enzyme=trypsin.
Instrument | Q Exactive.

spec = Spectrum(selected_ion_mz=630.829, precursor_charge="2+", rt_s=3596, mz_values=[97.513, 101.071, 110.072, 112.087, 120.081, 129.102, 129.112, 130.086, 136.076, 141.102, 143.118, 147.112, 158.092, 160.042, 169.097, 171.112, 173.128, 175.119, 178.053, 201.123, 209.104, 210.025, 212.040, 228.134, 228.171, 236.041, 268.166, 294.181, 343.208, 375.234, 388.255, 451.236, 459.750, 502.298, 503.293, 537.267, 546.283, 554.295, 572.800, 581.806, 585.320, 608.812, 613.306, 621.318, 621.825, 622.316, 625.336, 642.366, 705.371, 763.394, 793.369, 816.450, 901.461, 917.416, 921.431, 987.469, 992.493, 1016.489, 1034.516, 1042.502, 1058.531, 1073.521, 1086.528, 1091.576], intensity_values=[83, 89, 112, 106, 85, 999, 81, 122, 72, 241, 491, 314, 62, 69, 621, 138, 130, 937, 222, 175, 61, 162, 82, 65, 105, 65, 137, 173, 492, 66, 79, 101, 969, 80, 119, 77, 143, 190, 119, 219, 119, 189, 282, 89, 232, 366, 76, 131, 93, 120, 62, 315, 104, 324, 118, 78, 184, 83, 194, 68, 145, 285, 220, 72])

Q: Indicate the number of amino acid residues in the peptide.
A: 11 residues in total.

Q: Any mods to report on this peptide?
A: Yes, the peptide has carbamidomethylation on C5.

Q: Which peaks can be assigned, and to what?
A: 175.12 is y1 +R | 375.23 is y3 +TV | 503.29 is y4 +Q | 459.75 is y7^2 +C(+57.02)VR | 171.11 is b2 +GI | 228.13 is b3 +G | 987.47 is b9 | 1086.53 is b10 +V | 158.09 is y1-NH3 | 642.37 is y5-NH3 | 901.46 is y7-NH3 | 451.24 is y7-NH3^2 | 1016.49 is y8-NH3 | 1073.52 is y9-NH3 | 143.12 is a2 | 621.83 is precursor-H2O^2 | 622.32 is precursor-NH3^2 | 101.07 is Imm-Q | 112.09 is Imm-R-NH3 | 129.11 is Imm-R

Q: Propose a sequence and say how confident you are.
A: GIGDC(+57.02)VRQTVR
Chance of being right: 0.99

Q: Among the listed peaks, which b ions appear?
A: b2, b3, b9 and b10.

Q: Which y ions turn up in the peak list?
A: y1, y3, y4 and y7.

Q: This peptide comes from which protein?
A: Tricarboxylate transport protein, mitochondrial (SLC25A1, P53007, Homo sapiens), residues 66 to 76; number of other genes with the same peptide: 1.